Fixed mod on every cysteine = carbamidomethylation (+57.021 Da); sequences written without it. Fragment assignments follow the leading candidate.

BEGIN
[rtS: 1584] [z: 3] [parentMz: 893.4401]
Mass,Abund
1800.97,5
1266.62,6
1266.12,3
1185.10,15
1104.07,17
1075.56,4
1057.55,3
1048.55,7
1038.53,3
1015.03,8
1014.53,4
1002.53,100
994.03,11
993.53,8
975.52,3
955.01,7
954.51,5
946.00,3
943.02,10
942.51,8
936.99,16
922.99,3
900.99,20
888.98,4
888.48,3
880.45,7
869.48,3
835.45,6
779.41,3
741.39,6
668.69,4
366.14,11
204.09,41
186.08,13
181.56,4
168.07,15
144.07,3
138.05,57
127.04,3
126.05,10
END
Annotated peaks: oxonium HexNAc fragment 138.05; oxonium HexNAc fragment 144.07; oxonium HexNAc-2H2O 168.07; oxonium HexNAc-H2O 186.08; oxonium HexNAc 204.09; oxonium HexHexNAc 366.14; Y1 3+ 668.69; b6 741.39; b14 2+ 835.45; b7 869.48; Y0 2+ 900.99; Y1 2+ 1002.53; Y1+Fuc 2+ 1075.56; Y2 2+ 1104.07; Y3 2+ 1185.10; Y4 2+ 1266.12; Y4 2+ M+1 1266.62; Y0 1800.97
Best candidate: LDRNLEKN[Glycan:HexNAc2Hex2Fuc1]STKQEIL isolated at M+1 (prob. 90%)
Mods: an N-glycan of composition HexNAc2Hex2Fuc1 on N8
Chemical formula: C110H189N25O51
Explained intensity: 71%
Protein: Prosaposin (PSAP, P07602)
Residues: 419-433
Organism: Homo sapiens
Precursor neutral mass: 2677.298 Da (M+1 peak)
Order not shown by the fragments: L1-E6, N8-I14

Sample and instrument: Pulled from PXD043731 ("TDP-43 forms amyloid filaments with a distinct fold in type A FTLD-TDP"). Sample from Homo sapiens. Proteins were cut into peptides with chymotrypsin. Data were collected with HCD fragmentation on Orbitrap Eclipse.